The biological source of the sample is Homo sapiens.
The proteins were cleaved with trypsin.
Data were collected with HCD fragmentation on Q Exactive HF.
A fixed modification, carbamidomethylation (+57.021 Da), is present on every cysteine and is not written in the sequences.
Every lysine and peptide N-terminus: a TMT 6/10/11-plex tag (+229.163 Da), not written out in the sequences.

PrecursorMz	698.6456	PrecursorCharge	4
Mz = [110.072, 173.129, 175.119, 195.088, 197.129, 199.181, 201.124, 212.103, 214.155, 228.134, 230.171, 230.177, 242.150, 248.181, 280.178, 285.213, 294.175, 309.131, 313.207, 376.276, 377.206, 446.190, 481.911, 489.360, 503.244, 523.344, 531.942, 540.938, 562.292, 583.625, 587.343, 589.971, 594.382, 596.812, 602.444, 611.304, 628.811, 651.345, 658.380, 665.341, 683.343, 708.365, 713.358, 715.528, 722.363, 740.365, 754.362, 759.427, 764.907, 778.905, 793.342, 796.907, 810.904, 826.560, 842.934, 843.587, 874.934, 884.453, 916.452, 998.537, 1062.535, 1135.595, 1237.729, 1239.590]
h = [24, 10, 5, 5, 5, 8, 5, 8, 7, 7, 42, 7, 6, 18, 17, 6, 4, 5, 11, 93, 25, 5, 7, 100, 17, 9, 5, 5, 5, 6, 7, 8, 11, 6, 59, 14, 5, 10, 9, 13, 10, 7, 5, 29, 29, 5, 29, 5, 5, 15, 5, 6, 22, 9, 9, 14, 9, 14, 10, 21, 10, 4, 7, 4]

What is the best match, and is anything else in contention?
- M(+15.99)PLATSTDHGHNLQTVQLLIK - very high

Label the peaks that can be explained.
y(1) at 376.28; y(2) at 489.36; y(3) at 602.44; y(4) at 715.53; y(5) at 843.59; b(1) at 377.21; b(3) at 587.34; b(4) at 658.38; b(5) at 759.43; b(8) at 1062.54; b(10)++ at 628.81; b(12)++ at 754.36; b(12)+++ at 503.24; b(13)++ at 810.90; b(13)+++ at 540.94; b(14)++ at 874.93; b(14)+++ at 583.63; y(5)-NH3 at 826.56; b(3)-CH4SO at 523.34; b(4)-CH4SO at 594.38; b(8)-CH4SO at 998.54; b(9)-CH4SO at 1135.60; b(15)-H2O++ at 916.45; int. TV-CO at 173.13; int. HG at 195.09; int. TV at 201.12; int. LQ-CO at 214.16; int. NL at 228.13; int. LQ at 242.15; int. GHN at 309.13; int. HGHN at 446.19; imm(H) at 110.07; tag ion at 230.17

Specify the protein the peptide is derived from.
Spectrin beta chain, non-erythrocytic 1 (SPTBN1, Q01082), residues 1505 to 1525.

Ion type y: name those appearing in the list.
y1, y2, y3, y4 and y5.

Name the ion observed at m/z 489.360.
The ion y(2) accounts for m/z 489.360: the last 2 residues (IK), charge 1+.